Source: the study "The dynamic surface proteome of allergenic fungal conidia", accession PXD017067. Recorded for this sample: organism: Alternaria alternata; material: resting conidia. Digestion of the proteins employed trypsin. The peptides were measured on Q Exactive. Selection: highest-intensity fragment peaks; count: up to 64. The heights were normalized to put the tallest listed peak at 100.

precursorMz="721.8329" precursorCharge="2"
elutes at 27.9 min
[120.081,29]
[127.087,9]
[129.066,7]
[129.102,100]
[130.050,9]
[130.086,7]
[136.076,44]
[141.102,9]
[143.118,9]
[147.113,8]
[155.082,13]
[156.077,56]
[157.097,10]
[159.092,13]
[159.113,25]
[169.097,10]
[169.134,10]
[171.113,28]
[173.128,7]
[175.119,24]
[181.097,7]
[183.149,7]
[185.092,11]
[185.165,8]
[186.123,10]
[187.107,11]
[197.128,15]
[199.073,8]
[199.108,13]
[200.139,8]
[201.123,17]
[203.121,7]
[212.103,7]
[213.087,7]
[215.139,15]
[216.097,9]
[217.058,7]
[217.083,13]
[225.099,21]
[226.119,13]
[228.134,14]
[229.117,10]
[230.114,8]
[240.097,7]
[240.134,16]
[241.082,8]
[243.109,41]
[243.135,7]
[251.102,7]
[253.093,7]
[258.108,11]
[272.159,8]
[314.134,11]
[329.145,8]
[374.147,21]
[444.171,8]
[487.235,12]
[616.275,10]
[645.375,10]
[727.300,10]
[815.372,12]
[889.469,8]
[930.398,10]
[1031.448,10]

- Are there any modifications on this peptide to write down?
  Modifications to report: none.

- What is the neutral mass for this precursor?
  Computed: 1441.651 Da. Method: (m/z − 1.00728) × 2.

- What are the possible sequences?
  1. LGSGPTDAQEIMSH (prob. 99%)

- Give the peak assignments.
  a2 (143.118), y1 (156.077), b2 (171.113), y2-H2O (225.099), b3-H2O (240.134), y2 (243.109), internal PTD (314.134), internal AQE (329.145), y3 (374.147), internal DAQE (444.171), y4 (487.235), y5 (616.275), y7 (815.372), y8 (930.398), y9 (1031.448)

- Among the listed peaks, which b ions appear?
  b2.

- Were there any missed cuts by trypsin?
  No.

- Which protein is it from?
  protein kinase C (AA0117_g124, A0A4Q4NUI9, Alternaria alternata), residues 1085 to 1098 (other genes whose proteins hold it: 1).

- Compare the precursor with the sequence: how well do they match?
  +0.3 ppm, based on a calculated m/z of 721.8326.